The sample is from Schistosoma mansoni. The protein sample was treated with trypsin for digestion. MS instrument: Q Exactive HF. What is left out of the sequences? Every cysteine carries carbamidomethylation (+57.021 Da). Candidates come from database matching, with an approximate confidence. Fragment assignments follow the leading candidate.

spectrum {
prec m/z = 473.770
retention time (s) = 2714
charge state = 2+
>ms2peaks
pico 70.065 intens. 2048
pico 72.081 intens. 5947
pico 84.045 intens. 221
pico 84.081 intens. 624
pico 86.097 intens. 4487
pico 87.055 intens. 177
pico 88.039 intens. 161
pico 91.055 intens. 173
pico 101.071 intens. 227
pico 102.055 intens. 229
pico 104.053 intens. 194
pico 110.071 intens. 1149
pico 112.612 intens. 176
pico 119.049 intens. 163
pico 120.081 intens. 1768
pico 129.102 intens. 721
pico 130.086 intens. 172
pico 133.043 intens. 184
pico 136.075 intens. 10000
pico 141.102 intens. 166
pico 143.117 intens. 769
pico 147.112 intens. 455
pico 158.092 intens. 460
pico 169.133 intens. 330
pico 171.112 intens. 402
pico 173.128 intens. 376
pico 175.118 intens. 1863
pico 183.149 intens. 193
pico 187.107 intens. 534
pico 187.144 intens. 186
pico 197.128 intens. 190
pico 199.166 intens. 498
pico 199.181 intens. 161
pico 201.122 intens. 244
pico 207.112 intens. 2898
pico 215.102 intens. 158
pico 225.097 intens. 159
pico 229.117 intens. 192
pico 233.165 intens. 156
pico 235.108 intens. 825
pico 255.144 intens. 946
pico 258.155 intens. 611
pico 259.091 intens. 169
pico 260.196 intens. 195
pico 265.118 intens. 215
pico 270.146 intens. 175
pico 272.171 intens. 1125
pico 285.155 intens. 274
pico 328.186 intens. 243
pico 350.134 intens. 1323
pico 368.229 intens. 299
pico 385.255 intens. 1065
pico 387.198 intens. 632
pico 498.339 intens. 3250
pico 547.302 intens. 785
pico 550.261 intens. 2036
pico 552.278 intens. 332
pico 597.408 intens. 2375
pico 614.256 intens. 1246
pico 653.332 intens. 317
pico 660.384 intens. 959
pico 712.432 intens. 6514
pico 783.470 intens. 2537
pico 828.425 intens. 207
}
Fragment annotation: 175.12 -> y1 +R | 272.17 -> y2 +P | 385.26 -> y3 +L | 498.34 -> y4 +I | 597.41 -> y5 +V | 712.43 -> y6 +D | 783.47 -> y7 +A | 235.11 -> b2 +YA | 350.13 -> b3 +D | 158.09 -> y1-NH3 | 255.14 -> y2-NH3 | 368.23 -> y3-NH3 | 207.11 -> a2 | 187.11 -> internal-DV-CO | 215.10 -> internal-DV | 328.19 -> internal-DVI | 70.07 -> Imm-P | 72.08 -> Imm-V | 86.10 -> Imm-L/I | 88.04 -> Imm-D | 136.08 -> Imm-Y
Sequence: YADVILPR (99%)
Elemental formula: C44H71N11O12
Share of listed intensity explained: 72%
Bonds covered: 7 of 7
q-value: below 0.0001
Organism: Schistosoma mansoni
Precursor neutral mass: 945.525 Da
Stretches of unproven order: none